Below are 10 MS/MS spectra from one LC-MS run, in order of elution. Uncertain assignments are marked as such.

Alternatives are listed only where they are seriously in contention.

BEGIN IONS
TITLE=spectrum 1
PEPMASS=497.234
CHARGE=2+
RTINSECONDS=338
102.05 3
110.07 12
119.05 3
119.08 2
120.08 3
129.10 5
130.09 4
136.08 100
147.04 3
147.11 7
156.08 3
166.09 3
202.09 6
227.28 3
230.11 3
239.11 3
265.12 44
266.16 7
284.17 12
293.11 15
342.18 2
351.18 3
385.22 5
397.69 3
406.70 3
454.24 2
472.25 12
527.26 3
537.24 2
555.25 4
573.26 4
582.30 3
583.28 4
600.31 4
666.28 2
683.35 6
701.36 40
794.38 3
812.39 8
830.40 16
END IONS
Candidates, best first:
#1 YETQSTHK (99%)
Mods: none
Observed mass: 992.453 Da
Residues whose order the peaks leave open: none
Peak labels:
imm(Y) 136.08
a2 265.12
y6 701.36
y7 830.40
b2 293.11
y4 472.25
y2 284.17
imm(H) 110.07
y7-H2O 812.39
y1 147.11
y2-H2O 266.16
y6-H2O 683.35
y3 385.22
y1-H2O 129.10
y5 600.31
y5-NH3 583.28
y1-NH3 130.09
imm(E) 102.05
internal TQ 230.11
y7-H2O²⁺ 406.70
internal TH 239.11
y5-H2O 582.30
y6²⁺ 351.18
y6-H2O²⁺ 342.18
y4-H2O 454.24

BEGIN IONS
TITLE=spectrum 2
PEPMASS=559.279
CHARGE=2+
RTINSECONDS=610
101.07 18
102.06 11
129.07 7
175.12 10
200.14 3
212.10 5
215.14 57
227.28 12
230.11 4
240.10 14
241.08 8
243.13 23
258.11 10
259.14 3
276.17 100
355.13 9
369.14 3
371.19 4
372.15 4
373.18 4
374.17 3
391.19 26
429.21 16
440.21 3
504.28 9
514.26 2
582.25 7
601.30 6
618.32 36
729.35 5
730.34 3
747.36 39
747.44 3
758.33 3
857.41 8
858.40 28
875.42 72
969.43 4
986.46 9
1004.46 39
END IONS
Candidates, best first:
#1 IEQENIDTR (99%)
Mods: none
Observed mass: 1116.543 Da
Residues whose order the peaks leave open: none
Peak labels:
y2 276.17
y7 875.42
a2 215.14
y6 747.36
y8 1004.46
y5 618.32
y7-NH3 858.40
y3 391.19
b2 243.13
imm(Q) 101.07
y7-H2O²⁺ 429.21
internal EQ-H2O 240.10
imm(E) 102.06
internal EQ 258.11
y1 175.12
y8-H2O 986.46
y4 504.28
y7-H2O 857.41
y5-NH3 601.30
y6-H2O 729.35
b3 371.19
internal QEN 372.15
y3-H2O 373.18
internal EQ-CO 230.11
y3-NH3 374.17
y6-NH3 730.34
y2-NH3 259.14

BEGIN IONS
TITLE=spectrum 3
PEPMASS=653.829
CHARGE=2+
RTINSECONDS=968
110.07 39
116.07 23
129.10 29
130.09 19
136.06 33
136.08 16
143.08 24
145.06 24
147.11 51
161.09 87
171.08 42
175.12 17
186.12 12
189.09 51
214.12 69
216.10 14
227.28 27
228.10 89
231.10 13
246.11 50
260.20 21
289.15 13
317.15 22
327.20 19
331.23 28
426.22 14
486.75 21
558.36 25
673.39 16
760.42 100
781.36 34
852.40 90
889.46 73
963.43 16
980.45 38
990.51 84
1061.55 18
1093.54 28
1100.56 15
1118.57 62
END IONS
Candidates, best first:
#1 TSGATESDNLAIK (99%)
Mods: none
Observed mass: 1305.643 Da
Residues whose order the peaks leave open: T1-S2, N9-L10
Peak labels:
y7 760.42
b3-H2O 228.10
a2 161.09
y9 990.51
y8 889.46
y11 1118.57
b2 189.09
y1 147.11
b3 246.11
b2-H2O 171.08
y1-H2O 129.10
y3 331.23
y5 558.36
internal SG 145.06
b4 317.15
y2 260.20
y9-H2O²⁺ 486.75
y1-NH3 130.09
y10 1061.55
y6 673.39
y11-H2O 1100.56
internal SGA 216.10
a4 289.15
internal TE 231.10

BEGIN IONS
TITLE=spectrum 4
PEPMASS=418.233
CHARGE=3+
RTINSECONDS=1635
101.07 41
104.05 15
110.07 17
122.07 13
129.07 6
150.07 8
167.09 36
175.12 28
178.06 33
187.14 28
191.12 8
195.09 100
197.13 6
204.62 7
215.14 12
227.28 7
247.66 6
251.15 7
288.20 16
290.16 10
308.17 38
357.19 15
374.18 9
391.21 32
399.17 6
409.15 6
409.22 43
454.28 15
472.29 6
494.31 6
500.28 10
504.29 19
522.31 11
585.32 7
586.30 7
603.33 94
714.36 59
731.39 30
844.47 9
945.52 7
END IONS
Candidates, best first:
#1 GHLTLQMT(-h2o)TLR (45%)
#2 GHLTLQMTT(-h2o)LR (45%)
The fragments leave the site open.
Observed mass: 1251.677 Da
Peak labels for the leading candidate:
b2 195.09
y5 603.33
y6-NH3 714.36
b4 409.22
imm(Q) 101.07
b3 308.17
a2 167.09
b7²⁺ 391.21
y6 731.39
y1 175.12
internal LT-CO 187.14
b5-H2O 504.29
imm(H) 110.07
y2 288.20
y4-H2O 454.28
imm(M) 104.05
y6-H2O²⁺ 357.19
internal LT 215.14
b5 522.31
b3-H2O 290.16
y7 844.47
y5-NH3 586.30
internal HL 251.15
y5-H2O 585.32
y8 945.52
a5 494.31
internal LT-H2O 197.13
y4 472.29

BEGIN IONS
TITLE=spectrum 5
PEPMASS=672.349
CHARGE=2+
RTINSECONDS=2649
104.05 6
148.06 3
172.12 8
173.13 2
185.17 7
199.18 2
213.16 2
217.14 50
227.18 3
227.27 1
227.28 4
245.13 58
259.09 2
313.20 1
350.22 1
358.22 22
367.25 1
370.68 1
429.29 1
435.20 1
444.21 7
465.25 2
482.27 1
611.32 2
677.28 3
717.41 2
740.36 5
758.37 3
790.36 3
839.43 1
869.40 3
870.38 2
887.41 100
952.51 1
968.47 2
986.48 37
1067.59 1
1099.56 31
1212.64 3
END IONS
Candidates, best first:
#1 MLIVPLRDEEE (99%)
Mods: none
Observed mass: 1342.683 Da
Residues whose order the peaks leave open: R7-E9
Peak labels:
y7 887.41
b2 245.13
a2 217.14
y8 986.48
y9 1099.56
b3 358.22
internal IV-CO 185.17
y7²⁺ 444.21
imm(M) 104.05
internal PLRDEE 740.36
y7-H2O 869.40
y10 1212.64
internal LI 227.18
y1 148.06
y5 677.28
y6 790.36
y7-NH3 870.38
internal LI-CO 199.18
internal PLRDE 611.32
y8-H2O 968.47
y2-H2O 259.09
internal IV 213.16
internal PLRD 482.27
y7-H2O²⁺ 435.20
b9 1067.59
internal PLR 367.25

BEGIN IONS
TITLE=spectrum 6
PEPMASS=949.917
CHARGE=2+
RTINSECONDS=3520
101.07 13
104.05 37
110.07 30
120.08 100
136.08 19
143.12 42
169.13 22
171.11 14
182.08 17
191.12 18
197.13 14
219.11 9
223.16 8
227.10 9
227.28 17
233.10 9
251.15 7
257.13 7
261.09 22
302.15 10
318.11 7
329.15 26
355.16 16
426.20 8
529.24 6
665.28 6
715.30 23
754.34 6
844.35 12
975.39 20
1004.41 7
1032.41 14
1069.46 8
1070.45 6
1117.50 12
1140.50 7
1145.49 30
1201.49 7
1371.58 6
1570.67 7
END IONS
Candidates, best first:
#1 GIMEGEYDHLPEQAFY (90%)
Mods: none
Observed mass: 1897.819 Da
Residues whose order the peaks leave open: G1-I2, E4-H9, P11-E12, Q13-A14
Peak labels:
imm(F) 120.08
a2 143.12
imm(M) 104.05
imm(H) 110.07
b10 1145.49
y2 329.15
internal ME 261.09
imm(Y) 136.08
internal AF-CO 191.12
y1 182.08
internal PEQ 355.16
b9 1032.41
b2 171.11
imm(Q) 101.07
a10 1117.50
b3 302.15
internal ME-CO 233.10
internal AF 219.11
internal PE 227.10
internal HL-CO 223.16
internal PEQA 426.20
b14 1570.67
internal HL 251.15
internal MEG 318.11
a9 1004.41
b12 1371.58
y6 754.34
internal YDHL 529.24

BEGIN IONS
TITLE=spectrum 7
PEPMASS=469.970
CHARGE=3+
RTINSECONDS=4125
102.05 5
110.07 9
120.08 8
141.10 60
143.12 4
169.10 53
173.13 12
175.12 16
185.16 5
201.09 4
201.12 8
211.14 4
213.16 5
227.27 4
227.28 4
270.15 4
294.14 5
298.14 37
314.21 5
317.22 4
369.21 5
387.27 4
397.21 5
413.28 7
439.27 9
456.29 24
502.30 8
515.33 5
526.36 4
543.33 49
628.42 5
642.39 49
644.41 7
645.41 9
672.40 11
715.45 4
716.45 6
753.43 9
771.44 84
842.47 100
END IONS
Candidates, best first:
#1 TVIVLPIGIGQLGK (80%)
#2 something unlisted (20%)
Observed mass: 1406.888 Da
Peak labels:
a2 173.13
y7 672.40
y13-NH3²⁺ 645.41
b2 201.12
y5 502.30
b4 413.28
b3 314.21
b5 526.36
y3 317.22

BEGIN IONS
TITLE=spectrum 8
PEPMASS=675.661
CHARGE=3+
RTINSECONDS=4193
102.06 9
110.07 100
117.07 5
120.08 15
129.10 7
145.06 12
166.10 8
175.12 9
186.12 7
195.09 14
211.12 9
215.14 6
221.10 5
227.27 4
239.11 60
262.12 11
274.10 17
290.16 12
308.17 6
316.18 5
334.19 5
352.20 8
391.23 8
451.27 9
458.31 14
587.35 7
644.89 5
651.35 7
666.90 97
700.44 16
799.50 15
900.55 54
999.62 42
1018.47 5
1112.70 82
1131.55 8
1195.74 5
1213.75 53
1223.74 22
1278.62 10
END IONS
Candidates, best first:
#1 SGELFNVFLDDHPYPFK (90%)
Mods: none
Observed mass: 2023.961 Da
Residues whose order the peaks leave open: S1-G2, L4-V7, D10-H12, P13-Y14, P15-K17
Peak labels:
imm(H) 110.07
b3 274.10
imm(F) 120.08
b2 145.06
y10 1278.62
imm(E) 102.06
y3 391.23
y9 1131.55
y1-H2O 129.10
y5 651.35
y8 1018.47
a2 117.07

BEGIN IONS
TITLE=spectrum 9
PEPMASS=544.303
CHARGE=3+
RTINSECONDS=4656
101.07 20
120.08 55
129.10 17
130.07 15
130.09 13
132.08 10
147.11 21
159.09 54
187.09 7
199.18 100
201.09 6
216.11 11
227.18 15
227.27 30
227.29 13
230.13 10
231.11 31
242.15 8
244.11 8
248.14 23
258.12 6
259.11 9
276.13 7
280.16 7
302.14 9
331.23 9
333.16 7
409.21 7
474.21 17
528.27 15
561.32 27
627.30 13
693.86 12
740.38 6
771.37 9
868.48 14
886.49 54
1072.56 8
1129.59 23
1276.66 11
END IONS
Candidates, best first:
#1 LIQFGWET(-h2o)ITEALK (55%)
#2 LIQFGWE(-h2o)TITEALK (30%)
The fragments leave the site open.
Observed mass: 1629.887 Da
Peak labels for the leading candidate:
a2 199.18
imm(F) 120.08
imm(W) 159.09
y8 886.49
y5 561.32
internal QF-CO 248.14
y10 1129.59
y1 147.11
imm(Q) 101.07
y1-H2O 129.10
y9-NH3²⁺ 528.27
b2 227.18
y8-H2O 868.48
y1-NH3 130.09
y12-H2O²⁺ 693.86
internal GW-CO 216.11
y11 1276.66
internal TEA 302.14
y3 331.23
y9 1072.56
internal GW 244.11
internal IQ 242.15
internal QFG 333.16
internal QF 276.13
internal EA 201.09

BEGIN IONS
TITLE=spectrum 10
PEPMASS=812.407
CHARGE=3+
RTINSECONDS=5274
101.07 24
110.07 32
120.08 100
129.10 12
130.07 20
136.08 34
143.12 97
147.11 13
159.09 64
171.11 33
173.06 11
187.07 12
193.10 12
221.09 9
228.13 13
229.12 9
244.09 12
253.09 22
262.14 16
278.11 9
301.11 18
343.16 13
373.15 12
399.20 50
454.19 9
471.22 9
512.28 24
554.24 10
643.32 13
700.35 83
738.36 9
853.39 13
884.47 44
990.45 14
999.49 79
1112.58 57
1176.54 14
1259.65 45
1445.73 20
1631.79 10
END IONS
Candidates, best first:
#1 GLGDQLGYGEWFLDALGMLHDK (90%)
Mods: none
Observed mass: 2434.199 Da
Residues whose order the peaks leave open: G1-L2, L6-Y8, G9-E10, A15-L16
Peak labels:
imm(F) 120.08
a2 143.12
y6 700.35
y9 999.49
imm(W) 159.09
y10 1112.58
y3 399.20
y11 1259.65
y8 884.47
imm(Y) 136.08
b2 171.11
imm(H) 110.07
imm(Q) 101.07
y4 512.28
internal HD 253.09
y12 1445.73
internal GDQ 301.11
y2 262.14
b10 990.45
b11 1176.54
b3 228.13
y5 643.32
b4 343.16
y1 147.11
internal GE 187.07
internal GY-CO 193.10
internal DQ 244.09
internal GEW 373.15
y1-H2O 129.10
internal GD 173.06
y14 1631.79
internal GYG 278.11
b5 471.22
internal GY 221.09
b5-NH3 454.19
internal LD 229.12

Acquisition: The enzyme used for digestion was trypsin. Spectra were acquired by HCD fragmentation.